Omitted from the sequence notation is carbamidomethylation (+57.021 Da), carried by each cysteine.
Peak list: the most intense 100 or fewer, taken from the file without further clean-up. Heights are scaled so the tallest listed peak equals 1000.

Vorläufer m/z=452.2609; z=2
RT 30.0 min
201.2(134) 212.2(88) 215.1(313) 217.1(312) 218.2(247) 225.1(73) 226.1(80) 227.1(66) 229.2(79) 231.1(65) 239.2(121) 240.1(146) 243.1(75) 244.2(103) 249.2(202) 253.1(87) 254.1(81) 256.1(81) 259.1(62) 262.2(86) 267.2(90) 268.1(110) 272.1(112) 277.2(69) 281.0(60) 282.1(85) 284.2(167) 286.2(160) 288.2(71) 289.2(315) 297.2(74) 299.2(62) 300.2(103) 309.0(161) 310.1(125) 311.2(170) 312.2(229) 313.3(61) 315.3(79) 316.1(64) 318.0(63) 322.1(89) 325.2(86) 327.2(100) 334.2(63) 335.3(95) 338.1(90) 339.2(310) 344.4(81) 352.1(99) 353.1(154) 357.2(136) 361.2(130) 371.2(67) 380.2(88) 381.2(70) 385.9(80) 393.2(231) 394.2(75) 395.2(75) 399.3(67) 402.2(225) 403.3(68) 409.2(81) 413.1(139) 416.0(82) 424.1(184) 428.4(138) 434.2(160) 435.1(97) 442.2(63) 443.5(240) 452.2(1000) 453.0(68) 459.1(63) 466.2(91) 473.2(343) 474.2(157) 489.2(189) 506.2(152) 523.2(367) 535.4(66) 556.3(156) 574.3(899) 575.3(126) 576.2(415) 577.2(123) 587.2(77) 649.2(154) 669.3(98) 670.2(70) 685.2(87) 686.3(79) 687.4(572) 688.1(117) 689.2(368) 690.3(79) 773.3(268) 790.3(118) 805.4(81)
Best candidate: DTLTAIAAK [99%]
Mods: none | Formula: C39H70N10O14 | Mass error: -0.1 ppm | Matched intensity: 21% | Cleavages seen: 5 of 8 | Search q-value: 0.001 | Source protein: Putative sporulation-specific glycosylase YdhD (ydhD, O05495) | Measured neutral mass: 902.507 Da | Order not fixed by the main ion series: D1-T2, A7-K9
Labelled peaks:
289.2 y3
402.2 y4
473.2 y5
574.3 y6
687.4 y7
217.1 b2
312.2 b3-H2O
413.1 b4-H2O
575.3 y6 M+1

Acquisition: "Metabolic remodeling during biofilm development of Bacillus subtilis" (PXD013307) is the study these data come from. The sample under study is from Bacillus subtilis subsp. subtilis NCIB 3610 = ATCC 6051 = DSM 10. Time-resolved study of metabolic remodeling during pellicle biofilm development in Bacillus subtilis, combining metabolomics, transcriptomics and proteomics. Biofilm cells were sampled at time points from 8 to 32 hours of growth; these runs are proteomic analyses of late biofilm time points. Recorded for this sample: strain: NCIB 3610; material: pellicle biofilm cells; time: 32 h. Digestion protease: trypsin. The peptide ions were fragmented by HCD. Low-resolution MS/MS; allow 0.5 m/z on fragment masses.